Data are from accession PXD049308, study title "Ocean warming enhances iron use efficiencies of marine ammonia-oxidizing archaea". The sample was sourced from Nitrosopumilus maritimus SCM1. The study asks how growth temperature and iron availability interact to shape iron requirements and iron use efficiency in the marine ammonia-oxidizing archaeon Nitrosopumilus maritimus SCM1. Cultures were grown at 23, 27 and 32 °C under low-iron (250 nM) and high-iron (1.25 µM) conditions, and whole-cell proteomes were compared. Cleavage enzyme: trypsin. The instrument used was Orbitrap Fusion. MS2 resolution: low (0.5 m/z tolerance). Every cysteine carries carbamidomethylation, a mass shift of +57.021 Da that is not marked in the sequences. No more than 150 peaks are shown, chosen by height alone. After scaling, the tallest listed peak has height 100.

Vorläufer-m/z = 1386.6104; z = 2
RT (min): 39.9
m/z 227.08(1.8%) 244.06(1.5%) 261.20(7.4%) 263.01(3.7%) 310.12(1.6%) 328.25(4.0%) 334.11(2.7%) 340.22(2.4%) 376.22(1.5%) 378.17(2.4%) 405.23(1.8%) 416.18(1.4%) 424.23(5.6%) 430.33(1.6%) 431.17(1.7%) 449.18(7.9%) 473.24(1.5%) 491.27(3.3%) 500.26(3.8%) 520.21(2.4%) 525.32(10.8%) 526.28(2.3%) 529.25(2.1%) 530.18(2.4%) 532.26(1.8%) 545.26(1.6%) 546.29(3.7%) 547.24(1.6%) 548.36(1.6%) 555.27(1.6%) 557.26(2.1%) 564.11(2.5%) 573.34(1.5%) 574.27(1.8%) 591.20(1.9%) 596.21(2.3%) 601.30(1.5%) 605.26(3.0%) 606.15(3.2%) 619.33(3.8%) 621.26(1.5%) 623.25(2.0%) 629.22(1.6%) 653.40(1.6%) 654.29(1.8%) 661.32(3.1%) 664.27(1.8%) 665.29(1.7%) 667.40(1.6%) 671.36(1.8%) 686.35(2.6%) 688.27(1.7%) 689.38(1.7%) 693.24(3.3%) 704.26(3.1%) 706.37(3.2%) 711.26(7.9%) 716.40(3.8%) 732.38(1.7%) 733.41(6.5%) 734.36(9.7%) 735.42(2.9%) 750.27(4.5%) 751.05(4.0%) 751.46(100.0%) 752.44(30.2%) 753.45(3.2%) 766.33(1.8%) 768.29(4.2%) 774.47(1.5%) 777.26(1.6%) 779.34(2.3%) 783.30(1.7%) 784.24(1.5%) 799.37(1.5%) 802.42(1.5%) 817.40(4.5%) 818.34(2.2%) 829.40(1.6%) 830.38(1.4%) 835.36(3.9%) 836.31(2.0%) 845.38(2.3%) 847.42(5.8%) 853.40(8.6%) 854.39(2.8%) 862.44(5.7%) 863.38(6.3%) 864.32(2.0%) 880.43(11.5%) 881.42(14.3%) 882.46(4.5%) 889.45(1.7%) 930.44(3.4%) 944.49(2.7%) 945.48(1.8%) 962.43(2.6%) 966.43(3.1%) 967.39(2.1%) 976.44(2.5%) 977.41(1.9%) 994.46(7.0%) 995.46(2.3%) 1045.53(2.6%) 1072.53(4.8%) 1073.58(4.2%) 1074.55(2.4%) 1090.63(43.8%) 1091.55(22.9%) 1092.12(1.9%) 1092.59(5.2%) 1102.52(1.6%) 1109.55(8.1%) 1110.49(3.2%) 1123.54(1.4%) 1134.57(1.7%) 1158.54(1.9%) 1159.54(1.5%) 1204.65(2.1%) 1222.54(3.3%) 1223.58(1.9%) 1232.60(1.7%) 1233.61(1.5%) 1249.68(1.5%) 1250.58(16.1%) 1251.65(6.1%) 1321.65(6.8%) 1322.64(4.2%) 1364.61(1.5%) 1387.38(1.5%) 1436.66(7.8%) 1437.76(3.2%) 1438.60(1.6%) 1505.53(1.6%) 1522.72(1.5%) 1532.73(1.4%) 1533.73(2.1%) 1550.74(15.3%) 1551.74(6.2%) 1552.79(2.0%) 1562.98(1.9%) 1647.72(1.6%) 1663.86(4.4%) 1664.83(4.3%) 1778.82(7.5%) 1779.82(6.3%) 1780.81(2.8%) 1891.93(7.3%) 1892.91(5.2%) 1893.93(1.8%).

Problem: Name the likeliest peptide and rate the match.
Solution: FDADM(ox)DGILDINDACPLEPETYNK
Est. probability: 0.99

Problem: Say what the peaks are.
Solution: 751.46 y6, 1090.63 y9, 752.44 y6 isotope, 1250.58 y10, 1550.74 y13, 881.42 b8, 880.43 y7, 525.32 y4, 734.36 y6-17, 853.40 a8, 1109.55 b10, 711.26 b6, 449.18 b4, 1436.66 y12, 1778.82 y15, 261.20 y2, 1891.93 y16, 994.46 b9, 1321.65 y11, 733.41 y6-18, 1551.74 y13 isotope, 1251.65 y10 isotope, 862.44 y7-18, 424.23 y3, 1072.53 y9-18, 750.27 b7-18, 882.46 b8 isotope, 1663.86 y14, 1322.64 y11 isotope, 768.29 b7, 263.01 b2, 693.24 b6-18, 1222.54 b11, 1437.76 y12 isotope, 1110.49 b10 isotope, 966.43 a9, 735.42 y6-17 isotope, 334.11 b3, 596.21 b5, 995.46 b9 isotope, 526.28 y4 isotope, 1204.65 b11-18, 1533.73 y13-17, 1223.58 b11 isotope

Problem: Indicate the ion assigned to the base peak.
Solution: Assignment for m/z 751.46: y6, i.e. the last 6 residues (PETYNK), charge 1+.

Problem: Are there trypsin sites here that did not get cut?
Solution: No.

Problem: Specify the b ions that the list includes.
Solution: b2, b3, b4, b5, b6, b7, b8, b9, b10 and b11.